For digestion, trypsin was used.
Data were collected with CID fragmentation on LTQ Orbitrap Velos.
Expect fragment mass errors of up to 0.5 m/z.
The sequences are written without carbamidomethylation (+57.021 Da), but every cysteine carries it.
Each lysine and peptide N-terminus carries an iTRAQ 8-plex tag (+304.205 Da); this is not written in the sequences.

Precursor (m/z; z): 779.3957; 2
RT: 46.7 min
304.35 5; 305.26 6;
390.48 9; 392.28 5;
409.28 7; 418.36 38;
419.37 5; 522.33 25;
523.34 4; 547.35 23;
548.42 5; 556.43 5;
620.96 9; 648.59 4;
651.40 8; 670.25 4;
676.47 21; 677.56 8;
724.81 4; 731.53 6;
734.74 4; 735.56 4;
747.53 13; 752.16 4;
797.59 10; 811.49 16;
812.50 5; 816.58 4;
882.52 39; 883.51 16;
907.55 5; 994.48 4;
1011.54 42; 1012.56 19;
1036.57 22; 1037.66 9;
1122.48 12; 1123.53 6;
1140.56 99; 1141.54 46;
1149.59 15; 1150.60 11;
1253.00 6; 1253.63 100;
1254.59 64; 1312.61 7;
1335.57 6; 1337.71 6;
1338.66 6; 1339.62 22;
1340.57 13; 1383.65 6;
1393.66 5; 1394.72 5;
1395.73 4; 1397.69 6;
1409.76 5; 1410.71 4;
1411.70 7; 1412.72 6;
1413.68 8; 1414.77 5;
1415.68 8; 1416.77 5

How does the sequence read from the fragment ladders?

A neutral mass of 1556.777 Da follows from the precursor at m/z 779.3957 with charge 2+.

The y-ion series, read from the C-terminus, with a start of 19.018 (water plus a proton):
y ion 409.28: +390.26 = residues not identified by this step
y ion 522.33: +113.05 = L/I
y ion 651.40: +129.07 = E
y ion 811.49: +160.09 = C(+57.02)
y ion 882.52: +71.03 = A
y ion 1011.54: +129.02 = E
y ion 1140.56: +129.02 = E
From: last y ion; to: whole peptide (MH+); difference: 417.22 = L/I with the terminal +304.21

Series: b; read from: N-terminus; start: a proton (1.007):
b1 418.36: +417.35 = L/I with the terminal +304.21
b2 547.35: +128.99 = E
b3 676.47: +129.12 = E
b4 747.53: +71.06 = A
b5 907.55: +160.02 = C(+57.02)
b6 1036.57: +129.02 = E
b7 1149.59: +113.02 = L/I
b8 1312.61: +163.02 = Y
b9 1383.65: +71.04 = A
From the end of the b ladder to the whole peptide (MH+, less water): 156.12 = R

It matches IEEACEIYAR, which is 1556.781 Da by calculation. The mass differences alone cannot distinguish L from I.

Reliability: 0.99
Peak assignments:
  1140.56 y9
  1141.54 y9 13C
  1011.54 y8
  882.52 y7
  418.36 b1
  522.33 y4
  547.35 b2
  1036.57 b6
  676.47 b3
  1012.56 y8 13C
  811.49 y6
  883.51 y7 13C
  1149.59 b7
  747.53 b4
  1122.48 y9-18
  1150.60 b7 13C
  1037.66 b6 13C
  390.48 a1
  651.40 y5
  677.56 b3 13C
  409.28 y3
  1312.61 b8
  1383.65 b9
  419.37 b1 13C
  907.55 b5
  812.50 y6 13C
  548.42 b2 13C
  392.28 y3-17
  523.34 y4 13C
  994.48 y8-17
  648.59 a3